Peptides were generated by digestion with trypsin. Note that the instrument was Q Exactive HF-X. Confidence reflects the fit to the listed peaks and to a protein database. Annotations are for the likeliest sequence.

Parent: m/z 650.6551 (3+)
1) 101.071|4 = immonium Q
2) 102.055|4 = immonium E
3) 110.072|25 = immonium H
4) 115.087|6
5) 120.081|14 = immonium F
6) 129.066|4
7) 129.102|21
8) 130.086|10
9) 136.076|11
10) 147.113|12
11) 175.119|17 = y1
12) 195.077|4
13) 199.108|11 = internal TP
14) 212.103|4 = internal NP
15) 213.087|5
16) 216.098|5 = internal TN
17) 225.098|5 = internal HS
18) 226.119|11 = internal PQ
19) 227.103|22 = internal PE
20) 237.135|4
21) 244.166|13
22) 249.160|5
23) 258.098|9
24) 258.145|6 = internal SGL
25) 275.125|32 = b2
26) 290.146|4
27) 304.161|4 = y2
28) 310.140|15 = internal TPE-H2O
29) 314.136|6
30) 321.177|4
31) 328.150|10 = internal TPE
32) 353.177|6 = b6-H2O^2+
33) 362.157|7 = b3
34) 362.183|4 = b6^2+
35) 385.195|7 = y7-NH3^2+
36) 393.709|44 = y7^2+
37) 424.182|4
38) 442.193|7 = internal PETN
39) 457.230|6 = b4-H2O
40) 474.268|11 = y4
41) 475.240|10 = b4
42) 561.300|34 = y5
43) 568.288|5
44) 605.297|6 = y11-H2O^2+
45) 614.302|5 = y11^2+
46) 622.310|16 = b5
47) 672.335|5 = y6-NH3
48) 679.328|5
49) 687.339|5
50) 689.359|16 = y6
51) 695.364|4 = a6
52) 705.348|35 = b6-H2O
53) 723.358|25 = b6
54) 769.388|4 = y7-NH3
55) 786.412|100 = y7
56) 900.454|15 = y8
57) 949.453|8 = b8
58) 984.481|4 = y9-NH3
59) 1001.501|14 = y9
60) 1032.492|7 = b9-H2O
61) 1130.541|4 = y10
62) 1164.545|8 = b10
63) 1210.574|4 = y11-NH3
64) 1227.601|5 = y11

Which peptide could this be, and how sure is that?
HHSIFTPETNPQSGLER (0.99)

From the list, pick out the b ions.
b2, b3, b4, b5, b6, b8 and b10.

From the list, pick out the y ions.
y1, y2, y4, y5, y6, y7, y8, y9, y10 and y11.

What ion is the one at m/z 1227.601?
m/z 1227.601 is assigned as y11, that is, the last 11 residues (PETNPQSGLER), charge 1+.